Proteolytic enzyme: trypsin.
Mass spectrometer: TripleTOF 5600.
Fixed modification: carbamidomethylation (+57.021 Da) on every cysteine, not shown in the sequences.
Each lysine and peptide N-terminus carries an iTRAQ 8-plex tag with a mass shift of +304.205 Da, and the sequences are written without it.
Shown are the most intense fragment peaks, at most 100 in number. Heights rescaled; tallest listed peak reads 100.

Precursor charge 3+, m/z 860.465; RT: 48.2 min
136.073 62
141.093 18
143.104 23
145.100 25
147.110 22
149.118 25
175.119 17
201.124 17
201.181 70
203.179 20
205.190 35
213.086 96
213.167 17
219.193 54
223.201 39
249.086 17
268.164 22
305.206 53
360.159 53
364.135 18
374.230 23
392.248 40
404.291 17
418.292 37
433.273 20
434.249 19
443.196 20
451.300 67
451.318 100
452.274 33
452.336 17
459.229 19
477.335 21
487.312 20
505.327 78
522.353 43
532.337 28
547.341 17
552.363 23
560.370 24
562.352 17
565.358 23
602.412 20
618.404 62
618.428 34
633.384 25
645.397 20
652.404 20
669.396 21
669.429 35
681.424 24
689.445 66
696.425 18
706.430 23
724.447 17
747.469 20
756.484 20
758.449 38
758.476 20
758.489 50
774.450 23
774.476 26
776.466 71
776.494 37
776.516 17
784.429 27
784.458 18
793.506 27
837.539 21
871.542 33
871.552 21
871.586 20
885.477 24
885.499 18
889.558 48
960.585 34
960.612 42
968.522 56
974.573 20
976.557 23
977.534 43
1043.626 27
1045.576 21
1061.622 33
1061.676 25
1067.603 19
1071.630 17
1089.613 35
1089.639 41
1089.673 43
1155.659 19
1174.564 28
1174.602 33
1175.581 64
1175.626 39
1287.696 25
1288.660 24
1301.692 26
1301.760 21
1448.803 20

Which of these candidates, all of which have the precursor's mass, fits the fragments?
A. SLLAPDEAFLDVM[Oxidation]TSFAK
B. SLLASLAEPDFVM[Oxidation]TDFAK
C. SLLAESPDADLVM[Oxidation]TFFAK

Best fit: B
Match counts for b and y ions: 7 for A, 14 for B and 7 for C.

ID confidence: high, 99%
Assignments: 392.248: b1; 434.249: y5-H2O++; 451.318: y1; 477.335: a2; 487.312: b2-H2O; 505.327: b2; 522.353: y2; 618.404: b3; 652.404: y3-NH3; 669.429: y3; 689.445: b4; 758.476: b5-H2O; 776.494: b5; 784.458: y4; 871.552: b6-H2O; 885.499: y5; 889.558: b6; 960.612: b7; 1067.603: y7-CH4SO; 1071.630: b8-H2O; 1089.639: b8; 1448.803: b11